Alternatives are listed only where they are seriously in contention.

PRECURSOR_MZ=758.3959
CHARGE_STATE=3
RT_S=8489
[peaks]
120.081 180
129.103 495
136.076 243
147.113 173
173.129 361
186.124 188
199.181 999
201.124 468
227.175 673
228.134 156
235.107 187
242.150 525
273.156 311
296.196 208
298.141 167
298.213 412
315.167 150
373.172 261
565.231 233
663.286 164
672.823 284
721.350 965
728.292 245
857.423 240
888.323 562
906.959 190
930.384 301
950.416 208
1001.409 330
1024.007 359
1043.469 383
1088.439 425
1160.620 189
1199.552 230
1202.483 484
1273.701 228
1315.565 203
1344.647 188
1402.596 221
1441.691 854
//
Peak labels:
* 663.286 = y5
* 950.416 = y7 +TW
* 1344.647 = y11
* 672.823 = y11++
* 1441.691 = y12 +P
* 721.350 = y12++
* 857.423 = y15++ +SGK
* 906.959 = y16++ +V
* 1024.007 = y18++ +AY
* 227.175 = b2 +II
* 298.213 = b3 +A
* 199.181 = a2
* 186.124 = internal GK
* 235.107 = internal AY
* 273.156 = internal SGK
* 136.076 = immonium Y
Likeliest peptide: IIAYVSGKPPPTVTWNMNER
Reliability: fairly confident
Modified residues: none; Monoisotopic mass: 2272.1674 Da; Cleavages seen: 8 of 19; From protein: Titin (TTN, Q8WZ42); Taxon: Homo sapiens; Order not shown by the fragments: S6-K8, P10-V13, T14-W15, N16-R20
Probable second peptide in the scan: ISLNSLC(cam)YGDMDK, charge 2, m/z 758.34; its peaks: y1 147.113, b2 201.124, y5 565.231, y6 728.292, y7 888.323, y8 1001.409, y9 1088.439, y10 1202.483, y11 1315.565, y12 1402.596

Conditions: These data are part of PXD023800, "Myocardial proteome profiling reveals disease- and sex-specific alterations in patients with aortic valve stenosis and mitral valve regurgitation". The sample derives from Homo sapiens. Recorded for this sample: run type: pooled QC; method: Q Exactive HF-X, label-free data-dependent acquisition, unfractionated. The digestion used trypsin. Fragmentation was done with HCD.